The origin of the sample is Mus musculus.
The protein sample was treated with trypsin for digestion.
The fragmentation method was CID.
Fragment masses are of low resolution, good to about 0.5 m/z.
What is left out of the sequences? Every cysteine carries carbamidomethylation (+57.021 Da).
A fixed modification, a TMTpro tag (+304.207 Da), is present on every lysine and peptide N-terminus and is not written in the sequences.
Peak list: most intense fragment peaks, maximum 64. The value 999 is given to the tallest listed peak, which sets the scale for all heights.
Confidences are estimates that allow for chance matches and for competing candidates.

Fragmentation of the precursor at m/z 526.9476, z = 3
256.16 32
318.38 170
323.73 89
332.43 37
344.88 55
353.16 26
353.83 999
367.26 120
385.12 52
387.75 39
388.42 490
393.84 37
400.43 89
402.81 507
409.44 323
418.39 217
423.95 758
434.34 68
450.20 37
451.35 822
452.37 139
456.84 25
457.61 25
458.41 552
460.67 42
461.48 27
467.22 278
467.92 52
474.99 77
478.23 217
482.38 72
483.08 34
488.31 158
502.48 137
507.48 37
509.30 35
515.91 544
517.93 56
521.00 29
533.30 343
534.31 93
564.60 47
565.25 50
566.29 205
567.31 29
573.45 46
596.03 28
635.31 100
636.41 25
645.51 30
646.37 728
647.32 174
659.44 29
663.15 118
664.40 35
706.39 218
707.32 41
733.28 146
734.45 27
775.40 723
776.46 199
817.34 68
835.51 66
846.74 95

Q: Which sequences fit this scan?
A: {"EVIEAS(+79.97)DK": 0.99}

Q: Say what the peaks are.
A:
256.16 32 ?
318.38 170 y(3)-H3PO4^2
323.73 89 b(3)^2
332.43 37 ?
344.88 55 ?
353.16 26 ?
353.83 999 y(4)-H3PO4^2
367.26 120 y(3)^2
385.12 52 ?
387.75 39 ?
388.42 490 b(4)^2
393.84 37 ?
400.43 89 ?
402.81 507 y(4)^2
409.44 323 ?
418.39 217 y(5)-H3PO4^2
423.95 758 b(5)^2
434.34 68 ?
450.20 37 ?
451.35 822 y(1)
452.37 139 y(1) M+1
456.84 25 ?
457.61 25 ?
458.41 552 b(6)-H3PO4^2
460.67 42 ?
461.48 27 ?
467.22 278 y(5)^2
467.92 52 ?
474.99 77 ?
478.23 217 ?
482.38 72 ?
483.08 34 ?
488.31 158 ?
502.48 137 ?
507.48 37 ?
509.30 35 ?
515.91 544 b(7)-H3PO4^2
517.93 56 ?
521.00 29 ?
533.30 343 b(2)
534.31 93 b(2) M+1
564.60 47 ?
565.25 50 ?
566.29 205 y(2)
567.31 29 y(2) M+1
573.45 46 y(7)^2
596.03 28 ?
635.31 100 y(3)-H3PO4
636.41 25 y(3)-H3PO4 M+1
645.51 30 ?
646.37 728 b(3)
647.32 174 b(3) M+1
659.44 29 ?
663.15 118 ?
664.40 35 ?
706.39 218 y(4)-H3PO4
707.32 41 y(4)-H3PO4 M+1
733.28 146 y(3)
734.45 27 y(3) M+1
775.40 723 b(4)
776.46 199 b(4) M+1
817.34 68 ?
835.51 66 ?
846.74 95 ?

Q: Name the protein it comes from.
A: Serine/threonine-protein kinase PRP4 homolog (Prp4k, Q61136), residues 83 to 90 (other genes whose proteins hold it: 1).

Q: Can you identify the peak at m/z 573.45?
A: The annotation at m/z 573.45 is y(7)^2, which stands for the last 7 residues (VIEASDK), charge 2+.

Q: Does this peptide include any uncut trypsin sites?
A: No, none.